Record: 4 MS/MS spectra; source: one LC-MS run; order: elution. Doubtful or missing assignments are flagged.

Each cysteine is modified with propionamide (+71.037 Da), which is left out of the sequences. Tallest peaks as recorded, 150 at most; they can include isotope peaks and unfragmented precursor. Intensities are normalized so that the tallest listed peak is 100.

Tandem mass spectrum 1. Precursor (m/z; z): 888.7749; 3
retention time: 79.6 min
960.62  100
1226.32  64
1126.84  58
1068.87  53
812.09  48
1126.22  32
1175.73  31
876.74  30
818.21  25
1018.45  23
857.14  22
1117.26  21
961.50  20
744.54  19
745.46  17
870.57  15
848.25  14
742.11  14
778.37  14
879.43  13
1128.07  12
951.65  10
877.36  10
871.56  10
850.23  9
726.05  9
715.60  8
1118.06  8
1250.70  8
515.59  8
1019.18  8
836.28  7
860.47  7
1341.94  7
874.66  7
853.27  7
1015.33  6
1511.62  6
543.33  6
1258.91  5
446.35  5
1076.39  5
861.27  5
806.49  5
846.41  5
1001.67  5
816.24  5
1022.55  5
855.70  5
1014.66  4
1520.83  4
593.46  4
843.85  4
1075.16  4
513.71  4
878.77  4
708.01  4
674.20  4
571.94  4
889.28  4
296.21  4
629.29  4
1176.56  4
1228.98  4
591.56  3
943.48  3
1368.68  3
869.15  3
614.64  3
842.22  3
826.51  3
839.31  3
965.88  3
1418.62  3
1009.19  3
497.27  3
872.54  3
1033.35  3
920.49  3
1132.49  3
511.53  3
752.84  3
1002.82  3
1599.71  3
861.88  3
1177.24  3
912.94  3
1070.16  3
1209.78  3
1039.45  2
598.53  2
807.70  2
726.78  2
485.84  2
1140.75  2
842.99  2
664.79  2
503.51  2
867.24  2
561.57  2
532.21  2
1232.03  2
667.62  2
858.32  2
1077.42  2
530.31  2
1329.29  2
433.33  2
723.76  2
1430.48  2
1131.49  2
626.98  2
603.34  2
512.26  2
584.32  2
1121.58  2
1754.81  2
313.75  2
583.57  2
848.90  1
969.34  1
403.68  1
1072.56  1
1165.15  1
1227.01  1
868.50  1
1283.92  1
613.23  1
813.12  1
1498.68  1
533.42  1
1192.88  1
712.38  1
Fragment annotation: 848.25 y16^2, 960.62 y18^2 +PQ, 1018.45 y19^2 +D, 1068.87 y20^2 +T, 1126.22 y21^2 +D, 1175.73 y22^2 +V, 1226.32 y23^2 +T, 818.21 y23^3, 629.29 b6, 744.54 b7 +D, 1140.75 b11, 1117.26 y21-H2O^2, 296.21 b3-H2O, 778.37 y22-H2O^3 or y22-NH3^3, 951.65 y18-H2O^2 or b9-H2O
Best match: VLTVDTDPQGNTSSGFGINKNELEK as its M+1 isotope 0.70; or VLTVDTDPQGN(deam)TSSGFGINKNELEK 0.05

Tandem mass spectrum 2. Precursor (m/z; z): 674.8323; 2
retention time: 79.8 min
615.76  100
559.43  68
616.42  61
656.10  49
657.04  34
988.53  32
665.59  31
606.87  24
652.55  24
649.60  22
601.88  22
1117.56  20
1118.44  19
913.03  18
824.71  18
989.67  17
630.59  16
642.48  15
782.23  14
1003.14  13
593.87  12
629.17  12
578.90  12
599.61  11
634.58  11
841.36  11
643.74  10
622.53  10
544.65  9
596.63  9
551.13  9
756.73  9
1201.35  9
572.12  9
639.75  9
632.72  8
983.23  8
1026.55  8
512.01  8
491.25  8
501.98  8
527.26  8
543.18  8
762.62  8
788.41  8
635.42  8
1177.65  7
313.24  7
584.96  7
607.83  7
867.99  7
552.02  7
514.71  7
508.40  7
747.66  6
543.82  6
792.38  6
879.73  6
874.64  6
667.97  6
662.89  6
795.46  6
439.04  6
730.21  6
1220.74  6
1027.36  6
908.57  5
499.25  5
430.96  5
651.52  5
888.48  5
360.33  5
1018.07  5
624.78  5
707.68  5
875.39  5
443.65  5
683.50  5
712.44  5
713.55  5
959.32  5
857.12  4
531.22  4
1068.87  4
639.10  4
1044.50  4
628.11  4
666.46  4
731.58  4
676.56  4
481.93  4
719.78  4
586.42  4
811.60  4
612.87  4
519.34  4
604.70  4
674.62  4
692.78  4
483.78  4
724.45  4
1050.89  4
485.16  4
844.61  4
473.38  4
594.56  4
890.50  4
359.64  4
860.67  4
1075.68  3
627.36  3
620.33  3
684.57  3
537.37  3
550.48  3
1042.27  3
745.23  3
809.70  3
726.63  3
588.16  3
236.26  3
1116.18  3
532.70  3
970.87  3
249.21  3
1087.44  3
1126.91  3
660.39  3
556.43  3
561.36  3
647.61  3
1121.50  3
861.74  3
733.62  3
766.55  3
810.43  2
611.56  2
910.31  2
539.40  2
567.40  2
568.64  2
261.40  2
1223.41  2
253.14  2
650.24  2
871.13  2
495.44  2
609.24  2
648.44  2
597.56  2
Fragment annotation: 360.33 y3 +ELV, 473.38 y4 +I, 586.42 b6, 875.39 b9 +M(ox)AA, 988.53 b10 +I, 1117.56 b11 +E, 559.43 b11^2, 615.76 y6 or b12^2, 665.59 parent-H2O^2, 989.67 b10 isotope
Best match: RGDGAEM(ox)AAIELV as its M+1 isotope 0.95
Intensity explained: 22%; Species: Eubacterium maltosivorans

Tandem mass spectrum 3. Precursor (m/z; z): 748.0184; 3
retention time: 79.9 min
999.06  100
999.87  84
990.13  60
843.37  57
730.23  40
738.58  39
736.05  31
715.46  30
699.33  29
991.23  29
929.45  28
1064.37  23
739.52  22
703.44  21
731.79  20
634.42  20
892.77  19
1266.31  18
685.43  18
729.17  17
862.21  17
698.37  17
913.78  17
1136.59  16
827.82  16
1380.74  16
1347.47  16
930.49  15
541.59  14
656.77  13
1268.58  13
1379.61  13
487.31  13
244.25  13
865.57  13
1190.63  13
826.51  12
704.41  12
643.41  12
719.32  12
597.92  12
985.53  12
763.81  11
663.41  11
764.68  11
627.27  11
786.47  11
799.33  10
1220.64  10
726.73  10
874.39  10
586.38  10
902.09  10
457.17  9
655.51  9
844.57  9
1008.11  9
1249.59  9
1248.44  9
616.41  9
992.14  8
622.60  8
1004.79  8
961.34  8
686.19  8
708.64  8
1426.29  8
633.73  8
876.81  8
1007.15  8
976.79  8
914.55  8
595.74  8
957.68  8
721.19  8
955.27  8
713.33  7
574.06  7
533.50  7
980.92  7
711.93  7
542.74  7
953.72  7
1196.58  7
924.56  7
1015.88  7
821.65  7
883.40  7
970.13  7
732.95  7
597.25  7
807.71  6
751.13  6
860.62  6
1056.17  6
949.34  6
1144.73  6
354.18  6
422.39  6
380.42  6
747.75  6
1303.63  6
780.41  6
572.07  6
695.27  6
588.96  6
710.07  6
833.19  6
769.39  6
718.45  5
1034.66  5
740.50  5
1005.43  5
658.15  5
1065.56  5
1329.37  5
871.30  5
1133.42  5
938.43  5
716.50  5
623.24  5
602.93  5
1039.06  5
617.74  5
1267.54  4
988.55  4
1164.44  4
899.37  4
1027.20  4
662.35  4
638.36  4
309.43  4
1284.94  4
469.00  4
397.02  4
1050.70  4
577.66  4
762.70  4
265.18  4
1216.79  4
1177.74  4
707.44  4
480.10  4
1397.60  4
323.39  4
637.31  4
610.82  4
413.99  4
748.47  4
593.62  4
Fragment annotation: 244.25 y2 +PK, 457.17 y4 +NV, 586.38 y5 +E, 715.46 y6 +E, 786.47 y7 +A, 843.37 y8 +G, 826.51 y16^2, 913.78 y17^2 +C, 1056.17 y20^2 +EGV, 541.59 b10^2, 1397.60 b13 +MAI, 699.33 b13^2, 763.81 b15^2 +GA, 827.82 b16^2 +E, 892.77 b17^2 +E, 999.06 b19^2 +NV, 1379.61 b13-H2O, 990.13 b19-H2O^2, 716.50 y6 isotope
Best match: EEGVCDGAHIMAIGAEENVPK as its M+2 isotope 0.99
Intensity explained: 25%; Species: Eubacterium maltosivorans

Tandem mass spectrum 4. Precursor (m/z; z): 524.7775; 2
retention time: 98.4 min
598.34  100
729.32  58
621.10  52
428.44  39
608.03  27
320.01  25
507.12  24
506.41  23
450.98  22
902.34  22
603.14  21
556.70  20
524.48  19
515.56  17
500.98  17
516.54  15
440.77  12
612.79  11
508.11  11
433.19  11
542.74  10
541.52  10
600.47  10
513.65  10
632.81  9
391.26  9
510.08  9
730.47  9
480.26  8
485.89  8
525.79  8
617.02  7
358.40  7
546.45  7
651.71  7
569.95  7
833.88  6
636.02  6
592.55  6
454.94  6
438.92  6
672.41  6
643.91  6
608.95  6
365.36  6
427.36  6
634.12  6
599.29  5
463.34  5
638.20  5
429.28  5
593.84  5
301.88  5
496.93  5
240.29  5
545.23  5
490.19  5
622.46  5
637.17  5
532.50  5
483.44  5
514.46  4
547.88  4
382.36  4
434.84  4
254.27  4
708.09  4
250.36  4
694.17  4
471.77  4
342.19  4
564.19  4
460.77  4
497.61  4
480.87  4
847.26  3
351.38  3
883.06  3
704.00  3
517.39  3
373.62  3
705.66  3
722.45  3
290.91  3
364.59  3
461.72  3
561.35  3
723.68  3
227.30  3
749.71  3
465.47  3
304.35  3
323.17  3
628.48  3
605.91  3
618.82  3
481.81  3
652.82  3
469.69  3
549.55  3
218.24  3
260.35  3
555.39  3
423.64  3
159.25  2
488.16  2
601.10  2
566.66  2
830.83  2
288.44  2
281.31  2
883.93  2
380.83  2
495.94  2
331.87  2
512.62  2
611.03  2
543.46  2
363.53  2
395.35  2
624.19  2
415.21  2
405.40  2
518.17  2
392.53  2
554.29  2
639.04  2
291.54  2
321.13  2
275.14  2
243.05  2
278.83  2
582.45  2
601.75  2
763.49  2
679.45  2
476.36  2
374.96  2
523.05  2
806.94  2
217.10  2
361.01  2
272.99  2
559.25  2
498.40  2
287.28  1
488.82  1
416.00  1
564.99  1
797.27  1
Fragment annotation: 428.44 y4, 598.34 y6 +GI, 729.32 y7 +M, 320.01 b3 +N(deam)GF, 450.98 b4 +M, 508.11 b5 +G, 621.10 b6 +I, 902.34 b9 +PIA, 433.19 b4-H2O, 603.14 b6-H2O, 515.56 parent-H2O^2, 429.28 y4 isotope, 599.29 y6 isotope, 730.47 y7 isotope
Best match: N(deam)GFMGIPIAK 0.99
Precursor error: -1.8 ppm; Intensity explained: 38%; Species: Eubacterium maltosivorans

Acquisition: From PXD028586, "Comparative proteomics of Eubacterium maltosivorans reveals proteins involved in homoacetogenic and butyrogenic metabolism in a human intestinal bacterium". Material from Eubacterium maltosivorans was analysed. Recorded for this sample: material: cells; time: late exponential phase. The peptides come from proteins digested with trypsin. Instrument: LTQ Orbitrap, CID. Low-resolution MS/MS; allow 0.5 m/z on fragment masses.